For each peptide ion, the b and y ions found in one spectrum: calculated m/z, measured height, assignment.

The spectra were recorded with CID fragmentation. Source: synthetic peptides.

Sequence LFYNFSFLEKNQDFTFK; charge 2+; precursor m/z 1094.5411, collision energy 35
395.229:213 [y3+]
424.223:48 [b3+]
514.264:30 [y8++]
538.266:73 [b4+]
542.297:632 [y4+]
635.327:27 [y10++]
645.332:19 [b10++]
657.324:249 [y5+]
685.334:172 [b5+]
702.353:93 [b11++]
708.862:43 [y11++]
752.378:158 [y12++]
766.383:54 [b12++]
772.366:60 [b6+]
785.383:164 [y6+]
823.896:107 [b13++]
825.912:111 [y13++]
882.933:460 [y14++]
899.426:773 [y7+]
919.435:187 [b7+]
947.954:220 [b15++]
964.465:999 [y15++]
1027.521:964 [y8+]
1032.519:263 [b8+]
1037.999:317 [y16++]
1156.563:784 [y9+]
1161.562:187 [b9+]
1269.647:714 [y10+]
1289.656:79 [b10+]
1403.699:114 [b11+]
1416.716:524 [y11+]
1503.748:871 [y12+]
1531.758:144 [b12+]
1646.785:768 [b13+]
1650.816:138 [y13+]
1764.859:132 [y14+]
1793.853:153 [b14+]
1894.901:132 [b15+]
1927.922:46 [y15+]

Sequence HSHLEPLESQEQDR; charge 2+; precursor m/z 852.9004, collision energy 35
362.157:90 [b3+]
418.204:22 [y3+]
472.235:23 [b8++]
475.241:64 [b4+]
547.247:20 [y4+]
551.262:54 [y9++]
604.284:281 [b5+]
644.302:3 [b11++]
675.306:25 [y5+]
701.337:11 [b6+]
708.331:20 [b12++]
740.855:870 [y12++]
762.338:140 [y6+]
765.845:36 [b13++]
784.371:184 [y13++]
891.380:33 [y7+]
943.463:51 [b8+]
1004.464:9 [y8+]
1030.495:9 [b9+]
1101.517:999 [y9+]
1158.554:15 [b10+]
1230.560:253 [y10+]
1287.596:37 [b11+]
1343.644:197 [y11+]
1415.655:18 [b12+]
1480.703:105 [y12+]
1530.682:81 [b13+]
1567.735:11 [y13+]

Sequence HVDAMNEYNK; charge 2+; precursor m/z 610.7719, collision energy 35
237.135:323 [b2+]
261.156:41 [y2+]
334.156:71 [y5++]
352.162:66 [b3+]
399.166:17 [b7++]
423.199:155 [b4+]
424.219:164 [y3+]
542.242:84 [y9++]
553.262:322 [y4+]
554.239:251 [b5+]
668.282:28 [b6+]
797.325:225 [b7+]
798.345:75 [y6+]
869.382:106 [y7+]
960.388:158 [b8+]
984.409:999 [y8+]
1074.431:132 [b9+]
1083.478:235 [y9+]

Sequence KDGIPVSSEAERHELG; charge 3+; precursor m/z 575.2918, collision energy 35
189.123:26 [y2+]
207.621:1 [b4++]
228.116:6 [y4++]
244.129:84 [b2+]
256.147:8 [b5++]
301.151:9 [b3+]
318.166:11 [y3+]
349.198:7 [b7++]
370.688:30 [y6++]
406.206:91 [y7++]
414.235:82 [b4+]
455.225:50 [y4+]
470.728:28 [y8++]
492.753:20 [b10++]
511.287:35 [b5+]
514.244:86 [y9++]
557.760:189 [y10++]
607.294:22 [y11++]
610.356:59 [b6+]
611.326:86 [y5+]
635.325:55 [b12++]
655.820:860 [y12++]
697.388:36 [b7+]
703.855:525 [b13++]
712.362:51 [y13++]
740.873:379 [y14++]
768.376:233 [b14++]
784.420:23 [b8+]
798.387:999 [y15++]
811.406:126 [y7+]
913.463:41 [b9+]
940.448:31 [y8+]
984.500:8 [b10+]
1027.480:40 [y9+]
1113.542:28 [b11+]
1114.512:81 [y10+]
1213.581:6 [y11+]
1269.643:1 [b12+]
1310.634:30 [y12+]

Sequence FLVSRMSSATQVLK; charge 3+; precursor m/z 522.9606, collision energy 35
147.113:1 [y1+]
180.136:1 [y3++]
244.166:2 [y4++]
260.197:3 [y2+]
261.160:99 [b2+]
294.689:2 [y5++]
302.184:3 [b5++]
330.208:5 [y6++]
359.265:4 [y3+]
360.228:14 [b3+]
367.705:6 [b6++]
411.221:13 [b7++]
417.240:3 [y8++]
447.260:11 [b4+]
454.737:6 [b8++]
482.760:2 [y9++]
487.324:7 [y4+]
490.255:7 [b9++]
540.779:3 [b10++]
560.811:5 [y10++]
588.372:17 [y5+]
603.361:4 [b5+]
604.327:78 [y11++]
604.808:66 [b11++]
653.861:999 [y12++]
654.342:999 [b12++]
659.409:12 [y6+]
710.403:55 [y13++]
710.884:55 [b13++]
734.402:4 [b6+]
746.441:26 [y7+]
821.434:2 [b7+]
833.473:9 [y8+]
908.466:2 [b8+]
964.513:1 [y9+]
979.503:1 [b9+]
1307.678:1 [b12+]

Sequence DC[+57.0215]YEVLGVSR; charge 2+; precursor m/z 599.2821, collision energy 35
175.119:15 [y1+]
262.151:475 [y2+]
276.065:227 [b2+]
315.700:1 [y6++]
361.219:149 [y3+]
418.241:999 [y4+]
439.128:117 [b3+]
461.753:10 [y8++]
531.325:595 [y5+]
541.769:42 [y9++]
568.171:242 [b4+]
630.393:321 [y6+]
667.239:406 [b5+]
759.436:375 [y7+]
780.323:680 [b6+]
837.345:115 [b7+]
922.499:614 [y8+]
936.413:527 [b8+]
1023.445:68 [b9+]
1082.530:1 [y9+]